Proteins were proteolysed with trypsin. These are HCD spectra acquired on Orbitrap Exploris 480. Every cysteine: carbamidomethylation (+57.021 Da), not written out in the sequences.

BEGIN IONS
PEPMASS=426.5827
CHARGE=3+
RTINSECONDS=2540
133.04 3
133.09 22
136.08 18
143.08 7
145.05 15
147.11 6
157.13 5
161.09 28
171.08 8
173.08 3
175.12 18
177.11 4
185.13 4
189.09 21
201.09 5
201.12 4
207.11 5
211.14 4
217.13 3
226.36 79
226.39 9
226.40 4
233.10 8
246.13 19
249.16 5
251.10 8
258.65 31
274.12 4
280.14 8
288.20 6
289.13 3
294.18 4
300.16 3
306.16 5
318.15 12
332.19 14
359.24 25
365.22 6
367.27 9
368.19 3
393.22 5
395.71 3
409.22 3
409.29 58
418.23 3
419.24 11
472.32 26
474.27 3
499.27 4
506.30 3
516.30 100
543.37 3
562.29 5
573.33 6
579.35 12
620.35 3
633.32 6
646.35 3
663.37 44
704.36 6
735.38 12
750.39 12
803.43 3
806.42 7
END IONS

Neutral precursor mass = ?
1276.726 Da, the result of (m/z minus 1.00728) times 3.

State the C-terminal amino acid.
Residue: arginine (R).

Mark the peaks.
y(1) = 175.12 | y(2) = 288.20 | y(3) = 359.24 | y(4) = 472.32 | y(5) = 543.37 | b(2) = 143.08 | b(3) = 280.14 | b(4) = 393.22 | b(5) = 506.30 | b(6) = 620.35 | b(7) = 735.38 | b(7)++ = 368.19 | b(8) = 806.42

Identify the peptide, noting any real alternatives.
AAHLLNDALAIR (confidence 99%)